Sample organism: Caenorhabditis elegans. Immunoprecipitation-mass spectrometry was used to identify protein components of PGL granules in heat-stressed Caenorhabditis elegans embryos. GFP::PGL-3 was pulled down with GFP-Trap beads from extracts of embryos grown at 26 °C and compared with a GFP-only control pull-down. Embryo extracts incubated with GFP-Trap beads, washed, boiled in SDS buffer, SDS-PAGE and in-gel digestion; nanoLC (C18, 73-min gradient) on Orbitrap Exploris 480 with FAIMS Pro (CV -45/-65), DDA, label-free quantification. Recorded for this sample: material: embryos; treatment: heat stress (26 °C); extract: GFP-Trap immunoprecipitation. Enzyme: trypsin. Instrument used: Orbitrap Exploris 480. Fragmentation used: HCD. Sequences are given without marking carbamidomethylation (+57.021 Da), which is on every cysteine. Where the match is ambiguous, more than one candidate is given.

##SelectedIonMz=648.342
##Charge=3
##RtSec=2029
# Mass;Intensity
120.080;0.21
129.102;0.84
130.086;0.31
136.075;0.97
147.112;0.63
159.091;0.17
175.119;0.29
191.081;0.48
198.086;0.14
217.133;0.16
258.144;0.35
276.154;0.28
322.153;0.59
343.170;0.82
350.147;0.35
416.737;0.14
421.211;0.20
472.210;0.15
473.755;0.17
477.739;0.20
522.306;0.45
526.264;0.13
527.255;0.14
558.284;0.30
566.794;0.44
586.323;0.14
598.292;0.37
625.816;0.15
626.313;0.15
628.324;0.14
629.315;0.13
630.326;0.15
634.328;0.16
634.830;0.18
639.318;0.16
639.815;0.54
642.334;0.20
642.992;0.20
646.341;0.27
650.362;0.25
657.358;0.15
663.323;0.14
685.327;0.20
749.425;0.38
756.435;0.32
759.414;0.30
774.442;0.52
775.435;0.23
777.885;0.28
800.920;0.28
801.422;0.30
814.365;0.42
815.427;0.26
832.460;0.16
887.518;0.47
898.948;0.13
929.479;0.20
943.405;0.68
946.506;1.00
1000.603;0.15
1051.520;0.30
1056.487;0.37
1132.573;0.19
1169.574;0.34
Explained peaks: 129.10 -> y1-H2O; 130.09 -> y1-NH3; 147.11 -> y1; 258.14 -> y2-H2O; 276.15 -> y2; 343.17 -> b3; 472.21 -> b9++; 527.26 -> b5; 598.29 -> b6; 628.32 -> y5-H2O; 629.32 -> y5-NH3; 642.33 -> parent-H2O+++; 646.34 -> y5; 685.33 -> b7; 756.44 -> y6-H2O; 774.44 -> y6; 777.89 -> b14++; 800.92 -> y14++; 801.42 -> y14++ M+1; 814.37 -> b8; 887.52 -> y7; 898.95 -> b16++; 943.41 -> b9; 1000.60 -> y8; 1056.49 -> b10; 1169.57 -> b11
Ranking:
1. RADPSASEELLKQEIEK (confidence 0.99)
Monoisotopic mass: 1942.0007 Da | Matched intensity: 46% | Observed mass: 1942.004 Da | Order taken from the database: R1-D3, P4-S5, Q13-E14